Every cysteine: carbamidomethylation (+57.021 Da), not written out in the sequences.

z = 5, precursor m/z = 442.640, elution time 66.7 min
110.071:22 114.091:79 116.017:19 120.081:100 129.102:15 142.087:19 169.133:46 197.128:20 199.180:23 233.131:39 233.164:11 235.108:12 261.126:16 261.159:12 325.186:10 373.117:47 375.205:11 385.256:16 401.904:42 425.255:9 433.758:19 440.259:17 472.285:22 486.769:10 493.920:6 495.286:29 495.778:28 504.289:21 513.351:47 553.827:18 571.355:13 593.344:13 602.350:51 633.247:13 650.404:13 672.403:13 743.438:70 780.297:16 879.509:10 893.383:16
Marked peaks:
120.081 immonium F
602.350 y10++
373.117 int PCD
513.351 y4
401.904 y10+++
233.131 a2
495.286 y8-H2O++
495.778 y8-NH3++
110.071 immonium H
504.289 y8++
197.128 b2-CH4SO
553.827 y9++
440.259 y7++
780.297 b6
893.383 b7
261.126 b2
129.102 y1-H2O
633.247 b5
650.404 y5
593.344 y10-H2O++
261.159 int FL
233.164 int FL-CO
879.509 y7
325.186 int PVQ
Putative peptide: M[+15.9949]IPCDFLIPVQTQHPIRK [0.99]
PTMs: oxidation on M1
Theoretical neutral mass: 2208.1548 Da
Bond coverage: 10 of 17
Species: Homo sapiens
Measured neutral mass: 2208.164 Da
Residues whose order the peaks leave open: M1-I2, P3-D5, T12-Q13, P15-K18

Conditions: Derived from Homo sapiens. Sample conditions: clinical group: acute myeloid leukemia; method: Q Exactive LC-MS/MS. Digest: trypsin. Tandem mass spectra were obtained by HCD.